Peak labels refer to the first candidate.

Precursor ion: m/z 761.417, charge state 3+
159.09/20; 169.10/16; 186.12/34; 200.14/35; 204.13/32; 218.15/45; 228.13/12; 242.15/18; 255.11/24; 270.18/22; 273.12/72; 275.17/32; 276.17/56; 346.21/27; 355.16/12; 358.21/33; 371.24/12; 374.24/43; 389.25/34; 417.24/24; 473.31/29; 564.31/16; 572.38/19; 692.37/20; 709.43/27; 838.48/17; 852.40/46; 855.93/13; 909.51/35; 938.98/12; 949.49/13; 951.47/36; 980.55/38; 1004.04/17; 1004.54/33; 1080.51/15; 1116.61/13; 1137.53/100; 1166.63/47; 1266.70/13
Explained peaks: 218.15 y(2); 374.24 y(4); 473.31 y(5); 572.38 y(6); 709.43 y(7); 838.48 y(8); 909.51 y(9); 980.55 y(10); 1166.63 y(11); 1004.04 y(18)++; 276.17 b(2); 389.25 b(3); 1116.61 b(9); 855.93 b(14)++; 200.14 y(2)-H2O; 938.98 y(17)-NH3++; 371.24 b(3)-H2O; 186.12 b(3)-H2O++; 228.13 int GVA; 242.15 int LQ; 159.09 imm. W; 1004.54 y(18)++ iso1
Match: FKLQEGEK[+57.0215]VWAAEHVVGVAK 55%; alternatively FKLQEGE[+57.0215]KVWAAEHVVGVAK 5%; alternatively FKLQE[+57.0215]GEKVWAAEHVVGVAK 5%
Localization is not certain.
Measured neutral mass: 2281.229 Da

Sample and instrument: This sample is of Roseburia intestinalis L1-82 origin. Proteins were proteolysed with trypsin. The peptide ions were fragmented by HCD; the mass spectrometer was Q Exactive.